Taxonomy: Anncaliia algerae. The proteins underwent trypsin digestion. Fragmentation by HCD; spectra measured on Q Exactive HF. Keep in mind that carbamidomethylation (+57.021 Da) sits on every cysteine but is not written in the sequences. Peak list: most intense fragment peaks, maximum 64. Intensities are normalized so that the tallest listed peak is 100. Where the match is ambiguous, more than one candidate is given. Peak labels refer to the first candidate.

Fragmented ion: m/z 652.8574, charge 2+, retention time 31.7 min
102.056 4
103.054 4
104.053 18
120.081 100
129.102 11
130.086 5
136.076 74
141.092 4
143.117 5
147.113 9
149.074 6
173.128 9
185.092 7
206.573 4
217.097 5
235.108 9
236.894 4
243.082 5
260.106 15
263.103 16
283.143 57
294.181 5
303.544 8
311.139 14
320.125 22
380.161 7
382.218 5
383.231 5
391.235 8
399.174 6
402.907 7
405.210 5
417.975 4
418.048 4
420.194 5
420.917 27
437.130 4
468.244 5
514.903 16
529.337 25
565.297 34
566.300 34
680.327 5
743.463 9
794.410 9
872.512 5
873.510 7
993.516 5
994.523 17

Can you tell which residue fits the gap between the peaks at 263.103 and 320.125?
The distance between the peaks is 57.022, which fits the residue mass of glycine (G), 57.021.

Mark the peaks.
147.113 is y1, 529.337 is y5, 743.463 is y7, 872.512 is y8, 263.103 is b2, 320.125 is b3, 129.102 is y1-H2O, 130.086 is y1-NH3, 235.108 is a2, 383.231 is int PSVV, 102.056 is imm. E, 120.081 is imm. F

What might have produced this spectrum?
#1 FDGLETIPSVVK [confident]

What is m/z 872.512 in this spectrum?
m/z 872.512 is assigned as y8, that is, the last 8 residues (ETIPSVVK), charge 1+.

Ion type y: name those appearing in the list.
y1, y5, y7 and y8.

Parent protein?
Chaperone DnaK (H312_03534, A0A059EWH9), residues 49 to 60.

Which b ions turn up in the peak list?
b2 and b3.